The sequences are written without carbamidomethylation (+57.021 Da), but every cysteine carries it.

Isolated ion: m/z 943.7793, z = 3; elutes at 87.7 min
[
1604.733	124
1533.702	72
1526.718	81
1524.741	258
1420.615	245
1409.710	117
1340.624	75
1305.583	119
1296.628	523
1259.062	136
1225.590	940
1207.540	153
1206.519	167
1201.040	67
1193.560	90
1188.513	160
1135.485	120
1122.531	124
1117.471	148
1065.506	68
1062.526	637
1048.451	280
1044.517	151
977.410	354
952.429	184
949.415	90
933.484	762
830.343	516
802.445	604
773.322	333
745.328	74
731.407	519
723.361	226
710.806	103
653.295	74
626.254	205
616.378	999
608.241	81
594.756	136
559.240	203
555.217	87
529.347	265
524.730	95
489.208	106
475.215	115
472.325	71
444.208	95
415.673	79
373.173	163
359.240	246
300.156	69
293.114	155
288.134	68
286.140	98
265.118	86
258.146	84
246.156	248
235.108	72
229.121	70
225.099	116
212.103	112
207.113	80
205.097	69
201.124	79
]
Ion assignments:
201.124 internal DL-CO
205.097 internal FG
207.113 internal AY-CO
225.099 b2
229.121 internal DL
235.108 internal AY
246.156 y2
258.146 internal SAV
265.118 internal YE-CO
286.140 internal AVD
293.114 internal YE
300.156 internal DLA
359.240 y3
373.173 internal SAVD
415.673 b9 2+
472.325 y4
489.208 b10 2+
524.730 b11 2+
529.347 y5
555.217 b6
559.240 b12-H2O 2+
594.756 b13-H2O 2+
608.241 b7-H2O
616.378 y6
626.254 b7
653.295 b14 2+
710.806 b15 2+
731.407 y7
745.328 a8
773.322 b8
802.445 y8
830.343 b9
933.484 y9
949.415 a10
977.410 b10
1044.517 y10-H2O
1048.451 b11
1062.526 y10
1117.471 b12-H2O
1135.485 b12
1188.513 b13-H2O
1206.519 b13
1225.590 y11
1296.628 y12
1305.583 b14
1409.710 y13
1420.615 b15
1524.741 y14
1533.702 b16
1604.733 b17
Best hit: SHGGTDAFGFASAVDLAYEMADSGLIAR (high, 99%)
PTMs: none; Calculated monoisotopic mass: 2828.3076 Da; Intensity explained: 88%; Bond coverage: 22 of 27; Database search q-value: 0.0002; Precursor neutral mass: 2828.316 Da; Residues the ladder does not order: S1-H2, G3-D6, A27-R28

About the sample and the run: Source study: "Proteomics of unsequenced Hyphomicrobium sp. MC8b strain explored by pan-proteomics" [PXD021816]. This sample is of Hyphomicrobium sp. MC8b origin. Recorded for this sample: strain: MC8b; material: cells; medium: mineral minimal medium; time: exponential phase; genome: PRJEB40967. For digestion, trypsin was used. Instrument used: Q Exactive HF.